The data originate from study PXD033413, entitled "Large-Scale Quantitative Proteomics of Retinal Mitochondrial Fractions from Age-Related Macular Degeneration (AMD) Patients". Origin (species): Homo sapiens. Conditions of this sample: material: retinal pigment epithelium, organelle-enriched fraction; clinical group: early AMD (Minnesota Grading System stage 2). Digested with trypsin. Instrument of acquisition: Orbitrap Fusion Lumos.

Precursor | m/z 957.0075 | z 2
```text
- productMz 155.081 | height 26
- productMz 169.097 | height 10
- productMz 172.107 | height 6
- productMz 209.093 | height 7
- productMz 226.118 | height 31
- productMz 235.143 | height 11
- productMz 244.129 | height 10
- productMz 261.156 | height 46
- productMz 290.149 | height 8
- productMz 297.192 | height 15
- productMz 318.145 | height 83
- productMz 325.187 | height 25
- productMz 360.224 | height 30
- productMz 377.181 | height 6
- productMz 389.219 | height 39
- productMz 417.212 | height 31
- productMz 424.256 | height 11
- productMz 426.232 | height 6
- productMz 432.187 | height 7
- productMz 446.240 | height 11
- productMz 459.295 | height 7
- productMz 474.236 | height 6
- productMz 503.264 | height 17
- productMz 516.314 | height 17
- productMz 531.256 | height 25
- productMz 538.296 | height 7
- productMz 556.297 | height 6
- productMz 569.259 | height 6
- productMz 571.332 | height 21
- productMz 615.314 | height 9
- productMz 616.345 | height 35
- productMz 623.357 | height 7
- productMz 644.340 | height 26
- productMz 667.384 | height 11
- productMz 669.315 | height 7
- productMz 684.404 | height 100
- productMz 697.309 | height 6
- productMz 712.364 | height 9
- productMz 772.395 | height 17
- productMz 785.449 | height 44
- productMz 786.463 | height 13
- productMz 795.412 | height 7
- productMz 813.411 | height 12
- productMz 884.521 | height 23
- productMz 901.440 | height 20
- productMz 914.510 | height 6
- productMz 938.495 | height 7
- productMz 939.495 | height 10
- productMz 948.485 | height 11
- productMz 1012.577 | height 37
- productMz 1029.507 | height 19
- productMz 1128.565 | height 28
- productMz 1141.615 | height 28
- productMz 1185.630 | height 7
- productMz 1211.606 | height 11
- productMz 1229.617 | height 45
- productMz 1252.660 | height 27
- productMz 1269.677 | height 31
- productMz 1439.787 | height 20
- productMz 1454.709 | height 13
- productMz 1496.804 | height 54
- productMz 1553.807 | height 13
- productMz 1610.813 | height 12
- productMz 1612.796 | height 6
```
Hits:
- PGYVGGIQEGAVTPAGVVNK, 99%
PTMs: none
Chemical formula: C85H137N23O27
Mass error: -2.6 ppm
Intensity explained: 82%
Bond coverage: 15 of 19
Source protein: 7-dehydrocholesterol reductase (DHCR7, Q9UBM7)
Protein positions: 123-142
Protein's organism: Homo sapiens
Fragment ions: 261.16 = y(2) | 360.22 = y(3) | 459.30 = y(4) | 516.31 = y(5) | 684.40 = y(7) | 785.45 = y(8) | 884.52 = y(9) | 1012.58 = y(11) | 1141.62 = y(12) | 1269.68 = y(13) | 1439.79 = y(15) | 1496.80 = y(16) | 155.08 = b(2) | 318.15 = b(3) | 417.21 = b(4) | 474.24 = b(5) | 531.26 = b(6) | 644.34 = b(7) | 772.40 = b(8) | 901.44 = b(9) | 1029.51 = b(11) | 1128.57 = b(12) | 1229.62 = b(13) | 1553.81 = b(17) | 244.13 = y(2)-NH3 | 667.38 = y(7)-NH3 | 1252.66 = y(13)-NH3 | 1211.61 = b(13)-H2O | 290.15 = a(3) | 389.22 = a(4) | 446.24 = a(5) | 503.26 = a(6) | 616.35 = a(7) | 169.10 = PA internal | 226.12 = PAG internal | 325.19 = PAGV internal | 377.18 = GYVG internal | 424.26 = PAGVV internal | 538.30 = PAGVVN internal